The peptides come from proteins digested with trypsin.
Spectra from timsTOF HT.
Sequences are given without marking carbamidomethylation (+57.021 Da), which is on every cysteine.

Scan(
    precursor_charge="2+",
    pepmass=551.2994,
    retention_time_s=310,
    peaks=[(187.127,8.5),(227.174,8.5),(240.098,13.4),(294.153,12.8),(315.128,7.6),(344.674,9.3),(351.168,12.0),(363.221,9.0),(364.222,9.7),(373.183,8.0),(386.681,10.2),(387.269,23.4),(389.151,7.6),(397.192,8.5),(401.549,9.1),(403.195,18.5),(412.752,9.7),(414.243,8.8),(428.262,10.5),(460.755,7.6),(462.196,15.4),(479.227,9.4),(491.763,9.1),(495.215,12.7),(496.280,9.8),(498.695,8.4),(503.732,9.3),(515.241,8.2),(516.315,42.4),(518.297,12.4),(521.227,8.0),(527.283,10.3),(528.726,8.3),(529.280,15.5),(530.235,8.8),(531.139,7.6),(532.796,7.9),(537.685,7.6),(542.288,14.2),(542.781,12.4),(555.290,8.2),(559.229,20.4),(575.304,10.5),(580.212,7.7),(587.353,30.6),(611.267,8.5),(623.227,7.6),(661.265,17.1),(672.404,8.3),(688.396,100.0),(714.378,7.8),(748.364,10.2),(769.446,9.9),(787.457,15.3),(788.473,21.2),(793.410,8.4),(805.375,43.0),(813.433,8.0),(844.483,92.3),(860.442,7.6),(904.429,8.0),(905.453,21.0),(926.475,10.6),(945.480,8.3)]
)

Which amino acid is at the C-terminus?
Residue: arginine (R).

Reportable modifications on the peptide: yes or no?
No, none to report.

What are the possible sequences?
EQGVTAELVR [0.99]

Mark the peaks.
387.269 = y3; 516.315 = y4; 587.353 = y5; 688.396 = y6; 787.457 = y7; 844.483 = y8; 315.128 = b3; 515.241 = b5; 769.446 = y7-H2O; 240.098 = b2-H2O; 542.288 = prec-H2O++; 542.781 = prec-NH3++

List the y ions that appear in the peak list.
y3, y4, y5, y6, y7 and y8.

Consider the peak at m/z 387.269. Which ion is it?
m/z 387.269 = y3; the last 3 residues (LVR), charge 1+.

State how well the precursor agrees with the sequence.
Error +1.5 ppm vs. calculated m/z 551.2986.

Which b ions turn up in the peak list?
b3 and b5.